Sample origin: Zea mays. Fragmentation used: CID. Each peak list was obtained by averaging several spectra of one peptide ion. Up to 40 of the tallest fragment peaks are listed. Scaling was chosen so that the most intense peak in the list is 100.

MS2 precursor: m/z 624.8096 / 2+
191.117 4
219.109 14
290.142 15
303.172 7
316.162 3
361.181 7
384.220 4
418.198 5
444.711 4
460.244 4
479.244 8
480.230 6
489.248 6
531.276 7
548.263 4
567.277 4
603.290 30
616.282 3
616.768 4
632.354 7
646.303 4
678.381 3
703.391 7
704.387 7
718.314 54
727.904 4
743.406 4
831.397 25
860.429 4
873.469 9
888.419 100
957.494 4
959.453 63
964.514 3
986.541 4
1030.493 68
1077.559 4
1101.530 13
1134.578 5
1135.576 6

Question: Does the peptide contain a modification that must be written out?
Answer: No, none.

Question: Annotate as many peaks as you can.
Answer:
303.17	y2
489.25	y3
603.29	y4
718.31	y5
831.40	y6
888.42	y7
444.71	y7++
959.45	y8
480.23	y8++
1030.49	y9
1101.53	y10
219.11	b2
290.14	b3
361.18	b4
418.20	b5
646.30	b7
191.12	a2
616.28	parent-NH3++

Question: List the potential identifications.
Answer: FAAAGLDNWQR
P(correct): 99%

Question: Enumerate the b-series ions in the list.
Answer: b2, b3, b4, b5 and b7.

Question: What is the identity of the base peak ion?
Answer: The m/z 888.419 peak is y7, meaning the last 7 residues (GLDNWQR), charge 1+.

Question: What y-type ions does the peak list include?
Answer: y2, y3, y4, y5, y6, y7, y8, y9 and y10.